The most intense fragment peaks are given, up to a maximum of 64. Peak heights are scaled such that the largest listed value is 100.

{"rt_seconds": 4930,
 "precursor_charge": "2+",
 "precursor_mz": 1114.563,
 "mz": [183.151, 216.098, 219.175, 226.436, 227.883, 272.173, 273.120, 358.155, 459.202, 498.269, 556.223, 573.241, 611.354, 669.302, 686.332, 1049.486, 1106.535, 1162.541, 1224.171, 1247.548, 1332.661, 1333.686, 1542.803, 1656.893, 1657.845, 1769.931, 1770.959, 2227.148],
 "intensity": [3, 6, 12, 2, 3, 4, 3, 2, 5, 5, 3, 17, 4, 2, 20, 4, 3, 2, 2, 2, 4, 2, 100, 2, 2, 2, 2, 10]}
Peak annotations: 272.173 = y2+ +PR; 498.269 = y4+ +PE; 611.354 = y5+ +L; 1049.486 = y8+ +YC[+57.0215]D; 1332.661 = y11+ +GLL; 1542.803 = y13+ +PI; 1769.931 = y15+ +NI; 216.098 = b2+ +[+57.0215]-SA; 273.120 = b3+ +G; 459.202 = b4+ +W; 573.241 = b5+ +N; 686.332 = b6+ +I; 556.223 = b5-NH3+; 669.302 = b6-NH3+; 358.155 = int GWN
Best match: [+57.0215]-SAGWNIPIGLLYC[+57.0215]DLPEPR
Confidence: 0.70
Not ruled out: none in contention

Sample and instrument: The sample material stems from Homo sapiens. Sample conditions: material: laser-microdissected glomeruli (FFPE kidney biopsy); clinical group: C3 glomerulonephritis. Protein cleavage by trypsin.